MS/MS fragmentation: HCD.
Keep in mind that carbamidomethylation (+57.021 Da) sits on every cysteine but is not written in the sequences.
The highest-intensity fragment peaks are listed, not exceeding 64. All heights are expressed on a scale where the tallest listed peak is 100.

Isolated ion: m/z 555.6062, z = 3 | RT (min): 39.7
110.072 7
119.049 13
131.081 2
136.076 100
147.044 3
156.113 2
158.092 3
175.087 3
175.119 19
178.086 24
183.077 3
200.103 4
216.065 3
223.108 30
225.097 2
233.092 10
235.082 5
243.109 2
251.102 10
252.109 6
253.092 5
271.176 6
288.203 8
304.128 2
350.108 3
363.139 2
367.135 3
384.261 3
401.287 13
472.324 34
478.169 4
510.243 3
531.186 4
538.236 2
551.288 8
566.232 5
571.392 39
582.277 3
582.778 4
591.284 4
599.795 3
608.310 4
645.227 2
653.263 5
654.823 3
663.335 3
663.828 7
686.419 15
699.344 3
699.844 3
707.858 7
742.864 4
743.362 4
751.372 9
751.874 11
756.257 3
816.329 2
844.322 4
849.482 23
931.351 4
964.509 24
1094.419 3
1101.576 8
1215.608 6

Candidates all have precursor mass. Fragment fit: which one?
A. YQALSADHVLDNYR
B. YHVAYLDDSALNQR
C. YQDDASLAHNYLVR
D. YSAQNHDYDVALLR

Candidate D. Count the b and y ions that match: 2 for A, 2 for B, 2 for C and 17 for D.

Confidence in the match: confident
Identified fragments:
175.119  y1+
288.203  y2+
401.287  y3+
472.324  y4+
571.392  y5+
686.419  y6+
849.482  y7+
964.509  y8+
1101.576  y9+
551.288  y9++
1215.608  y10+
608.310  y10++
707.858  y12++
751.372  y13++
251.102  b2+
816.329  b7+
1094.419  b9+
158.092  y1-NH3+
271.176  y2-NH3+
384.261  y3-NH3+
599.795  y10-NH3++
663.335  y11-H2O++
663.828  y11-NH3++
699.344  y12-NH3++
742.864  y13-NH3++
233.092  b2-H2O+
304.128  b3-H2O+
223.108  a2+
200.103  internal-AQ
225.097  internal-HD-CO
243.109  internal-QN
252.109  internal-NH
253.092  internal-HD
367.135  internal-NHD
531.186  internal-HDYD
110.072  immonium H
136.076  immonium Y
699.844  y12-NH3++ isotope
743.362  y13-NH3++ isotope
751.874  y13++ isotope